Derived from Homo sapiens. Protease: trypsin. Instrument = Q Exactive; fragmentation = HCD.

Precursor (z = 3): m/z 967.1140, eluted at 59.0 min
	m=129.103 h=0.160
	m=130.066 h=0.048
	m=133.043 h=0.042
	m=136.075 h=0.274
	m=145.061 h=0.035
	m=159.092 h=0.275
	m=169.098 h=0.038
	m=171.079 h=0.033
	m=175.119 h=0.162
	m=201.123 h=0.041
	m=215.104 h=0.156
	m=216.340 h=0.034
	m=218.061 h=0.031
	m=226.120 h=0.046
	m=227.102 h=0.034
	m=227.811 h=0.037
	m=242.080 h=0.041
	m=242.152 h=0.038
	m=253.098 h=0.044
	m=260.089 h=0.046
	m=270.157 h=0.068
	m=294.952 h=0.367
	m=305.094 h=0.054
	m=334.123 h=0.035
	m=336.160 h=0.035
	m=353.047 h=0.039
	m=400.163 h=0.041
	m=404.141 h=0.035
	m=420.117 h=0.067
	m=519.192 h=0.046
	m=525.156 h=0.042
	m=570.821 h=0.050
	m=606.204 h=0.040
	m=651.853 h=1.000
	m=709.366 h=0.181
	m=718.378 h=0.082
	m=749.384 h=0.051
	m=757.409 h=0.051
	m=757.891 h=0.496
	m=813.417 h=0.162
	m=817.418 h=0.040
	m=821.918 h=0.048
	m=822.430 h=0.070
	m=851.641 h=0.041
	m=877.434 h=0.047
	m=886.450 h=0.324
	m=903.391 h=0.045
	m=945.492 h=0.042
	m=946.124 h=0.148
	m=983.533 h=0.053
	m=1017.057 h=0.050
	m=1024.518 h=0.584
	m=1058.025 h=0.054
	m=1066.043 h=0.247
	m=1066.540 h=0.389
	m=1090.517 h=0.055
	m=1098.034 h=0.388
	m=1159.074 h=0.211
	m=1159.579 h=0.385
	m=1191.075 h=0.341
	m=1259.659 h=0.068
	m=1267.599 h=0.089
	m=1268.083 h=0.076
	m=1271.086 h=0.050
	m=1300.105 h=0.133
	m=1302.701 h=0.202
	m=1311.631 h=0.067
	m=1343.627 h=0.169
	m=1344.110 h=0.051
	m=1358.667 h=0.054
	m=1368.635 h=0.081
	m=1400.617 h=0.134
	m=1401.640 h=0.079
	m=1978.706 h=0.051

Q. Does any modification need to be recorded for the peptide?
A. Yes, namely carbamidomethylation on C5, oxidation on M7 and deamidation on N13.

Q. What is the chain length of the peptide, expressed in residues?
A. The peptide is 23 residues long.

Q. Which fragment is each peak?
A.
y(1) 175.119
y(10) 1302.701
y(10)++ 651.853
y(11)++ 709.366
y(12)++ 757.891
y(13)++ 821.918
y(14)++ 886.450
y(16)++ 1024.518
y(17)++ 1098.034
y(18)++ 1191.075
y(19)++ 1271.086
y(22)++ 1400.617
b(2) 215.104
b(5) 519.192
y(12)-NH3++ 749.384
y(13)-NH3++ 813.417
y(14)-H2O++ 877.434
y(17)-CH4SO++ 1066.043
y(18)-CH4SO++ 1159.074
y(22)-CH4SO++ 1368.635
SG internal 145.061
GC[Carbamidomethyl] internal 218.061
QP internal 226.120
DSG-H2O internal 242.080
LQ internal 242.152
DSG internal 260.089
SGC[Carbamidomethyl] internal 305.094
WM[Oxidation] internal 334.123
GC[Carbamidomethyl]W internal 404.141
DSGC[Carbamidomethyl] internal 420.117
C(cam) immonium 133.043
Y immonium 136.075
W immonium 159.092
y(17)-CH4SO++ M+1 1066.540
y(18)-CH4SO++ M+1 1159.579

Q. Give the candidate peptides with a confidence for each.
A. VDSGC[Carbamidomethyl]WM[Oxidation]LYEQPN[Deamidated]YSGLQYFLRR
Assignment confidence: 95%